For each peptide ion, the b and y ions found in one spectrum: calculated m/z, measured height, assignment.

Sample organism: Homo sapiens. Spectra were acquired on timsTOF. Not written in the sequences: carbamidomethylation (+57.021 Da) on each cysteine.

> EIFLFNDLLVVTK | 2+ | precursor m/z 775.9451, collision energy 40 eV
446.297	74	y4
559.381	98	y5
787.492	100	y7
901.535	56	y8
1048.604	38	y9
1308.756	48	y11

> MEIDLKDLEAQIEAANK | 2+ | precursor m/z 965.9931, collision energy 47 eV
532.273	100	y5
602.285	39	b5
645.357	76	y6
844.452	74	y8
845.407	67	b7
958.491	51	b8
973.495	33	y9
1286.630	82	b11
1329.701	85	y12

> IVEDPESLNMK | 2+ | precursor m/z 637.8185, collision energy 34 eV
342.202	18	b3
392.196	13	y3
592.312	35	y5
721.355	32	y6
818.408	100	y7
933.435	10	y8
1062.477	27	y9

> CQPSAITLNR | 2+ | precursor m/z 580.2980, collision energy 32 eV
289.096	58	b2
386.149	78	b3
402.246	9	y3
503.294	62	y4
616.378	81	y5
657.302	78	b6
687.415	71	y6
774.447	82	y7
871.500	100	y8

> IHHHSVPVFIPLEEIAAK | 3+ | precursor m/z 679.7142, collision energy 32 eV
289.187	36	y3
404.714	48	b7(2+)
435.750	71	y8(2+)
454.248	51	b8(2+)
492.292	30	y9(2+)
525.268	28	b4
527.783	52	b9(2+)
531.314	31	y5
660.356	32	y6
663.887	51	y12(2+)
711.369	29	b6
773.440	22	y7
870.493	100	y8
907.490	29	b8
983.577	25	y9
1054.558	62	b9
1130.646	26	y10
1167.642	11	b10

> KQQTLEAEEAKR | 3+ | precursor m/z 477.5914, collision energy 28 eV
303.214	30	y2
374.251	38	y3
473.254	48	y8(2+)
486.267	24	b4
503.294	100	y4
599.351	52	b5
632.336	63	y5
703.373	70	y6
728.394	39	b6
832.416	78	y7
945.500	45	y8

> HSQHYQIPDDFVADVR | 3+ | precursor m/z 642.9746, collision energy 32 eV
225.098	34	b2
274.187	51	y2
353.157	62	b3
389.214	15	y3
391.172	89	b6(2+)
447.714	78	b7(2+)
460.251	80	y4
490.216	62	b4
517.251	68	y9(2+)
553.754	65	b9(2+)
559.320	40	y5
611.268	32	b10(2+)
653.279	53	b5
706.388	80	y6
781.338	28	b6
821.415	41	y7
894.422	28	b7
895.429	45	y15(2+)
936.442	43	y8
1033.495	100	y9
1146.579	22	y10
1221.528	28	b10

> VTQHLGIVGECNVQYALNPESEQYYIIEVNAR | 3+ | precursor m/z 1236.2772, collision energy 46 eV
360.199	45	y3
588.310	71	y5
701.394	44	y6
749.430	31	b7
814.478	47	y7
855.920	90	y14(2+)
905.520	10	b9
941.978	91	b17(2+)
977.541	50	y8
998.999	77	b18(2+)
1034.563	22	b10
1086.534	54	y18(2+)
1112.047	100	b20(2+)
1140.605	21	y9
1150.563	91	y19(2+)
1503.719	55	b26(2+)